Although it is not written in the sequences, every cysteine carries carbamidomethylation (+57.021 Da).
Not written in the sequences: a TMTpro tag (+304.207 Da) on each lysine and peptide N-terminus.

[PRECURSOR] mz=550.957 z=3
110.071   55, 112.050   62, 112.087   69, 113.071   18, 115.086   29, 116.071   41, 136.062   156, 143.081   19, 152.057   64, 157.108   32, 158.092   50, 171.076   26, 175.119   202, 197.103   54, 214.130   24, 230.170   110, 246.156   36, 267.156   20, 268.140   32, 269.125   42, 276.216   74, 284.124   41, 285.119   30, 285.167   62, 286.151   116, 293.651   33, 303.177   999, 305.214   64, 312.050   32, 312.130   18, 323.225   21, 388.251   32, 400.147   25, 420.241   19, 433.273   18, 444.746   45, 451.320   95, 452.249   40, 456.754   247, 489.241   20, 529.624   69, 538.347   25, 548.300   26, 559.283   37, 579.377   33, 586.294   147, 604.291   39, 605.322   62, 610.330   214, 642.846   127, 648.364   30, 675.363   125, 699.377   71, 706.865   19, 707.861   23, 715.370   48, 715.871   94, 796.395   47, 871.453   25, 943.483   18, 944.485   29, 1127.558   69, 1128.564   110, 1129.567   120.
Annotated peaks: 303.177 [y_2], 456.754 [y_8²⁺], 175.119 [y_1], 586.294 [y_5], 675.363 [b_4-CH4SO], 286.151 [y_2-NH3], 699.377 [y_6], 112.087 [imm(R-NH3)], 529.624 [prec-CH4SO³⁺], 305.214 [cleaved tag], 285.167 [y_2-H2O], 158.092 [y_1-NH3], 284.124 [internal PAD], 452.249 [b_1], 293.651 [y_5²⁺], 157.108 [y_1-H2O], 214.130 [internal GR], 489.241 [y_4]
Shortlist:
- M(+15.99)TADGRLPADQR: 99%
Monoisotopic mass: 1649.8480 Da
Explained intensity: 50%
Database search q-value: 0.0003
Protein: Mitochondrial 2-oxoglutarate/malate carrier protein (SLC25A11, Q02978)
Protein positions: 147-158
Precursor neutral mass: 1649.849 Da
Stretches of unproven order: T2-D4, G5-R6, A9-D10

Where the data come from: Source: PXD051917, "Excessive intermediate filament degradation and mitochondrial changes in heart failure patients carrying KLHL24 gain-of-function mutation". The sample derives from Homo sapiens. Enzymatic digestion was performed using trypsin. Instrument = Orbitrap Exploris 480; fragmentation = HCD.